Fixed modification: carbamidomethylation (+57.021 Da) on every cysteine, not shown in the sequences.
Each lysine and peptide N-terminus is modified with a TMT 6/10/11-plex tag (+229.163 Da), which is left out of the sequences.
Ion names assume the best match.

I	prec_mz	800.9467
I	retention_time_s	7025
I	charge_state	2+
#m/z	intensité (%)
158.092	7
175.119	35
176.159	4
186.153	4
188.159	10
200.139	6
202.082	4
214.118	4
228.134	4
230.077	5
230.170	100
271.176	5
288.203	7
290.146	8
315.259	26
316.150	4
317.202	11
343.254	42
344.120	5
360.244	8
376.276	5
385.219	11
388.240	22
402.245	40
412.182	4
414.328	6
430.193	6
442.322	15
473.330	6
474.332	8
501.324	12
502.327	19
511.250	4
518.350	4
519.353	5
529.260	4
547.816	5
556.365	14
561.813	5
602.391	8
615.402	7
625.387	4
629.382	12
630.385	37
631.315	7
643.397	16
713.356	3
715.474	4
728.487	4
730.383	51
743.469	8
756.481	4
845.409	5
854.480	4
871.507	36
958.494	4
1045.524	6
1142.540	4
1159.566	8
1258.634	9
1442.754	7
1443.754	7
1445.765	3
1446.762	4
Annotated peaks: 175.119 -> y1 +R | 288.203 -> y2 +I | 402.245 -> y3 +N | 631.315 -> y6 +GGD | 730.383 -> y7 +V | 845.409 -> y8 +D | 958.494 -> y9 +L | 1045.524 -> y10 +S | 1159.566 -> y11 +N | 1258.634 -> y12 +V | 343.254 -> b1 +L | 442.322 -> b2 +V | 556.365 -> b3 +N | 643.397 -> b4 +S | 756.481 -> b5 +L | 871.507 -> b6 +D | 158.092 -> y1-NH3 | 271.176 -> y2-NH3 | 385.219 -> y3-NH3 | 713.356 -> y7-NH3 | 1142.540 -> y11-NH3 | 625.387 -> b4-H2O | 854.480 -> b6-NH3 | 315.259 -> a1 | 414.328 -> a2 | 615.402 -> a4 | 728.487 -> a5 | 200.139 -> internal NI-CO | 202.082 -> internal NS | 214.118 -> internal VN | 228.134 -> internal NI | 230.077 -> internal DN | 316.150 -> internal SLD | 344.120 -> internal GGDN | 430.193 -> internal NSLD | 230.170 -> intact tag
Possible identities:
* LVNSLDVGGDNIR (99%)
Mods: only the fixed ones; Theoretical neutral mass: 1599.8783 Da; Precursor error: +0.3 ppm; Matched intensity: 69%; Bond coverage: 10 of 12; Observed mass: 1599.879 Da; Peptide ends: one end was not made by the enzyme; Order not fixed by the main ion series: G8-D10

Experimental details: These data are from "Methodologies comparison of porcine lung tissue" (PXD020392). Source organism: Sus scrofa domesticus. Lung proteins extracted by boiling in SDS/NP-40 lysis buffer, BCA and in-gel quantitation, TMT 11-plex labelling, peptide fractionation, Orbitrap LC-MS with MS2, SPS-MS3 or RTS-MS3 acquisition. Conditions of this sample: material: lung tissue; tmt mix: control and hydrogen sulfide inhalation lung samples; fraction: fraction 4. Protein cleavage by trypsin. Fragmentation was carried out by HCD, with Orbitrap Fusion Lumos as the instrument.